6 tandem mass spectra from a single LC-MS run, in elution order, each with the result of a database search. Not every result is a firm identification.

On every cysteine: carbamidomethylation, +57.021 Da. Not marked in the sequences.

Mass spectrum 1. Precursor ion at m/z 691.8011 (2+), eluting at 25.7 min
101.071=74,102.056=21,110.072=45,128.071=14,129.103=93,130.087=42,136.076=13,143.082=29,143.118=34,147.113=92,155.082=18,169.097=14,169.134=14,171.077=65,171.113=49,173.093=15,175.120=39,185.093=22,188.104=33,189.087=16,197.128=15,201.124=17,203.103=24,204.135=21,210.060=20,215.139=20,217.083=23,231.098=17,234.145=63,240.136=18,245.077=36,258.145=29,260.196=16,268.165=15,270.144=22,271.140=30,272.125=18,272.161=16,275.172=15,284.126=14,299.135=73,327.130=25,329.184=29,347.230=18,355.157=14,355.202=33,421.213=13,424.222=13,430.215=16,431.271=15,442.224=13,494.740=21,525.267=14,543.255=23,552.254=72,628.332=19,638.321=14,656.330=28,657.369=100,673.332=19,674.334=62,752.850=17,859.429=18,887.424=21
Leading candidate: no reliable match
Precursor neutral mass: 1381.588 Da

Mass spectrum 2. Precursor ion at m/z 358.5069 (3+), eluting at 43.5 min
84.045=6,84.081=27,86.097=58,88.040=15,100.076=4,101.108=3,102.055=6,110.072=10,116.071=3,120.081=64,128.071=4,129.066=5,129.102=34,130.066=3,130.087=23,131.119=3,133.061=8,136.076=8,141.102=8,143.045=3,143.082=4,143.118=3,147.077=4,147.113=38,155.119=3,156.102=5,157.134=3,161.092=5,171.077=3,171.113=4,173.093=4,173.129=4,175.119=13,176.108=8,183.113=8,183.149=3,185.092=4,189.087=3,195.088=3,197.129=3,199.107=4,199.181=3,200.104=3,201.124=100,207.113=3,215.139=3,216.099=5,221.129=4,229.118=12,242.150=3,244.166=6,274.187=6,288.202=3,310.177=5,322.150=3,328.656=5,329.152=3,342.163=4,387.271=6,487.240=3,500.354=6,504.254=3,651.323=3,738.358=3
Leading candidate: FTSSFGHYK
Est. probability: 75%
Precursor neutral mass: 1072.499 Da
Ions assigned: [(84.081, "immonium K-NH3"), (101.108, "immonium K"), (110.072, "immonium H"), (120.081, "immonium F"), (129.102, "y1-H2O"), (130.087, "y1-NH3"), (136.076, "immonium Y"), (147.077, "y2-NH3²⁺"), (147.113, "y1"), (221.129, "a2"), (310.177, "y2"), (504.254, "y4"), (651.323, "y5"), (738.358, "y6")]

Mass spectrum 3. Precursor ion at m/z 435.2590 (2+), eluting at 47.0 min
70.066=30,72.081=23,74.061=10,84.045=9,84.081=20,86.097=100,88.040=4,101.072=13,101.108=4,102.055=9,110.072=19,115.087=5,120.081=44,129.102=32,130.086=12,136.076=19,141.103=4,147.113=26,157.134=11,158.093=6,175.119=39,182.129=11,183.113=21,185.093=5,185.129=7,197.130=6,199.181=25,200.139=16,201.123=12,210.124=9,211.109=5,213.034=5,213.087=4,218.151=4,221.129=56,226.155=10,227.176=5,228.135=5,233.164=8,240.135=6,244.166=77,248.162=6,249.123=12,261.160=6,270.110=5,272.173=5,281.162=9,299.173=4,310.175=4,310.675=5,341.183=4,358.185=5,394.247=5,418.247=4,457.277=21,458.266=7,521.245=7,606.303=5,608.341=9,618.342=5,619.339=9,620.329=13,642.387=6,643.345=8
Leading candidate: QVAIVDPK
Est. probability: 75%
Precursor neutral mass: 868.503 Da
Ions assigned: [(70.066, "immonium P"), (72.081, "immonium V"), (84.045, "immonium Q-NH3"), (84.081, "immonium K-NH3"), (86.097, "immonium L/I"), (88.040, "immonium D"), (101.072, "a1"), (101.108, "immonium K"), (129.102, "y1-H2O"), (130.086, "y1-NH3"), (147.113, "y1"), (157.134, "internal-AI-CO"), (185.093, "internal-DP-CO"), (185.129, "internal-AI"), (200.139, "a2"), (210.124, "b2-H2O"), (211.109, "b2-NH3"), (213.087, "internal-DP"), (226.155, "y2-H2O"), (228.135, "b2"), (244.166, "y2"), (281.162, "b3-H2O"), (299.173, "b3"), (341.183, "y3-H2O"), (394.247, "b4-H2O"), (458.266, "y4"), (608.341, "b6-H2O"), (642.387, "y6")]

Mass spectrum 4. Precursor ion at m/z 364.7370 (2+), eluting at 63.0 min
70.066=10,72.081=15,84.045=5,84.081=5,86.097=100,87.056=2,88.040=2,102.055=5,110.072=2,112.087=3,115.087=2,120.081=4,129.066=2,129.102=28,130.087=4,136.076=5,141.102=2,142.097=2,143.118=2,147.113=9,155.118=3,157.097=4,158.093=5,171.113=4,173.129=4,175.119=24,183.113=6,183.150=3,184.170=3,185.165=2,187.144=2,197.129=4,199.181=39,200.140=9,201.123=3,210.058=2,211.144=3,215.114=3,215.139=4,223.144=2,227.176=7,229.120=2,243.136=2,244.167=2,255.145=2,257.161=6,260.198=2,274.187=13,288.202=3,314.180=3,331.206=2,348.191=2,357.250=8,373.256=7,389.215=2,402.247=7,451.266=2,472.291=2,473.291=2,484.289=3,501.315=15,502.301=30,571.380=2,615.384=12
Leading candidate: unidentified
Precursor neutral mass: 727.459 Da

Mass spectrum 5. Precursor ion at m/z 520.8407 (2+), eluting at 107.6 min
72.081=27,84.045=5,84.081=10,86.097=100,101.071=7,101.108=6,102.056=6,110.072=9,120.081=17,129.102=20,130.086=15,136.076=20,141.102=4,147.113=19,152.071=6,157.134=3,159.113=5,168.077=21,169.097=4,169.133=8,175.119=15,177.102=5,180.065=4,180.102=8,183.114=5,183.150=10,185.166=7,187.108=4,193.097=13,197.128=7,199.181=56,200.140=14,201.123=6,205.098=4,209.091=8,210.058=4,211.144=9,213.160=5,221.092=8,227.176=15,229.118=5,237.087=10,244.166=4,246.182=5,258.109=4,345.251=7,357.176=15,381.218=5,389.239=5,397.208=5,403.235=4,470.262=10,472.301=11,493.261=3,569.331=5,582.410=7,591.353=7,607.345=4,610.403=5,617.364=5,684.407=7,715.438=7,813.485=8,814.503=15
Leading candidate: LIVEQIVVK
Est. probability: 75%
Precursor neutral mass: 1039.667 Da
Ions assigned: [(72.081, "immonium V"), (84.045, "immonium E-H2O"), (84.081, "immonium K-NH3"), (86.097, "immonium L/I"), (101.071, "immonium Q"), (101.108, "immonium K"), (102.056, "immonium E"), (129.102, "y1-H2O"), (130.086, "y1-NH3"), (147.113, "y1"), (199.181, "a2"), (227.176, "b2"), (246.182, "y2"), (345.251, "y3"), (357.176, "internal-VEQ"), (470.262, "internal-IVEQ"), (715.438, "y6"), (814.503, "y7")]

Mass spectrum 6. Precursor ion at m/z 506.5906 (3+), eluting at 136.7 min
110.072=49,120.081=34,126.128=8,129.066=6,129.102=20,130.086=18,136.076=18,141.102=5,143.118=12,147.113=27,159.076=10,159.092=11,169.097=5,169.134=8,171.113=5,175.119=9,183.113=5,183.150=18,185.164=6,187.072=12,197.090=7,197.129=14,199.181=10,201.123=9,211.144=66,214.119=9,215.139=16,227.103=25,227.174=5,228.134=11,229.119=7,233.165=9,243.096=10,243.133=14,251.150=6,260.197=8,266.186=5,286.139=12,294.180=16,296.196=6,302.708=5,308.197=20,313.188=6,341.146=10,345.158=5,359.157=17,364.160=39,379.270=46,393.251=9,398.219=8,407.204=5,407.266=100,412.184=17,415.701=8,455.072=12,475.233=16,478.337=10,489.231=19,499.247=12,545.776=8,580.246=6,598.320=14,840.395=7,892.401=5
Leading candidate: no peptide assigned
Precursor neutral mass: 1516.750 Da

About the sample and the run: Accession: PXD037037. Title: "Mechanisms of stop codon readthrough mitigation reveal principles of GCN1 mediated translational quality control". The study's record names Caenorhabditis elegans and Homo sapiens. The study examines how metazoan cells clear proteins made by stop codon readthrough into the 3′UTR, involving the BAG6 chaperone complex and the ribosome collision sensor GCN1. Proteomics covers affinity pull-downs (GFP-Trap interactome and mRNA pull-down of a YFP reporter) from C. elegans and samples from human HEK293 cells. Enzymatic digestion was performed using trypsin. These are HCD spectra acquired on Q Exactive HF.